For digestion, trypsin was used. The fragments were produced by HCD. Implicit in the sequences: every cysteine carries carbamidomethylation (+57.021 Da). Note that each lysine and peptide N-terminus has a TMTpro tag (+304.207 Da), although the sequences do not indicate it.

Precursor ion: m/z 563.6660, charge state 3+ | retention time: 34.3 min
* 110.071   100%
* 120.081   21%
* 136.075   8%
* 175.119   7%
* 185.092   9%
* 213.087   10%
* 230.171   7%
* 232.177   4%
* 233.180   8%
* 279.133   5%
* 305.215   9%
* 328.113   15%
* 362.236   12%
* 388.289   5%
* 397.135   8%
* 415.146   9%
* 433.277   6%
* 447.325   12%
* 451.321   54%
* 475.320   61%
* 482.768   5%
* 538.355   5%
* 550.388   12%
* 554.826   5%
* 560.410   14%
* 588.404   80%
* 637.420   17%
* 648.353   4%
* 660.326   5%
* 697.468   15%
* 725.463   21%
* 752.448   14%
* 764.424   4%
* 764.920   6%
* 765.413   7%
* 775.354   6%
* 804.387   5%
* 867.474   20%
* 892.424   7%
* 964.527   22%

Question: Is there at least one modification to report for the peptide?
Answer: Nope.

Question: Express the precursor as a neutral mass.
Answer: 1687.976 Da, calculated as (m/z − 1.00728) × 3.

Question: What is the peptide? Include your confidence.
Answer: GLIHPDDSVK [99%]

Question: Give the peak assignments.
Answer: H immonium (110.071) | b3 (588.404) | b2 (475.320) | y1 (451.321) | y6 (964.527) | b4 (725.463) | y5 (867.474) | y3 (637.420) | PDD internal (328.113) | a4 (697.468) | y4 (752.448) | a3 (560.410) | y2 (550.388) | a2 (447.325) | b1 (362.236) | PD internal (213.087) | PD-CO internal (185.092) | intact tag (305.215) | PDDS internal (415.146) | y6^2 (482.768)

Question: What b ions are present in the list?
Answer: b1, b2, b3 and b4.

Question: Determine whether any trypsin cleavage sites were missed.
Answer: It has none.

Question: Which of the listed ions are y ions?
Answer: y1, y2, y3, y4, y5 and y6.